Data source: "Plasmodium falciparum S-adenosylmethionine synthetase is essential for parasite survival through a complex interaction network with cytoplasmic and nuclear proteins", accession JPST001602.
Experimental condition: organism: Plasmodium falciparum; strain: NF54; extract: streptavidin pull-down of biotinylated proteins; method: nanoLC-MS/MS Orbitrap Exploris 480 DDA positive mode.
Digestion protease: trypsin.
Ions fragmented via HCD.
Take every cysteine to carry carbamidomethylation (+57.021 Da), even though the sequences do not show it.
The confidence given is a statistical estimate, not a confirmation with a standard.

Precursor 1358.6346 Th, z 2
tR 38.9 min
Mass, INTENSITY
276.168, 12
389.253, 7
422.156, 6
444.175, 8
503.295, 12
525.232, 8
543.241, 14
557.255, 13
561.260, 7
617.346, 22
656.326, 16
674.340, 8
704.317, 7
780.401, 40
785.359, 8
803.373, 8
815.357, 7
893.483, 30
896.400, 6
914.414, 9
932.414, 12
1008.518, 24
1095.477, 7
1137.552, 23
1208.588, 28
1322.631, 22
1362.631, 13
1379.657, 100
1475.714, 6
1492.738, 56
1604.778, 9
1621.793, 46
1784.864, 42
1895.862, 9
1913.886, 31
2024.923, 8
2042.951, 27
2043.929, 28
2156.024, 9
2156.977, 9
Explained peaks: {"276.168": "y2+", "389.253": "y3+", "422.156": "int EEY", "503.295": "y4+", "543.241": "b6-H2O+", "561.260": "b6+", "617.346": "y5+", "656.326": "b7-H2O+", "674.340": "b7+", "780.401": "y6+", "785.359": "b8-H2O+", "803.373": "b8+", "893.483": "y7+", "914.414": "b9-H2O+", "932.414": "b9+", "1008.518": "y8+", "1095.477": "b10+", "1137.552": "y9+", "1208.588": "y10+", "1322.631": "y11+", "1362.631": "y12-NH3+", "1379.657": "y12+", "1475.714": "y13-NH3+", "1492.738": "y13+", "1604.778": "y14-NH3+", "1621.793": "y14+", "1784.864": "y15+", "1895.862": "y16-H2O+", "1913.886": "y16+", "2024.923": "y17-H2O+", "2042.951": "y17+", "2156.024": "y18+"}
Suggested sequence: VDTSGTLEEYELGNAEDIYNNLTR
Reliability: 99%
Molecular formula: C115H178N30O46 | Monoisotopic mass: 2715.2511 Da | Mass error: +1.3 ppm | Matched intensity: 89% | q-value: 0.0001 | Observed mass: 2715.255 Da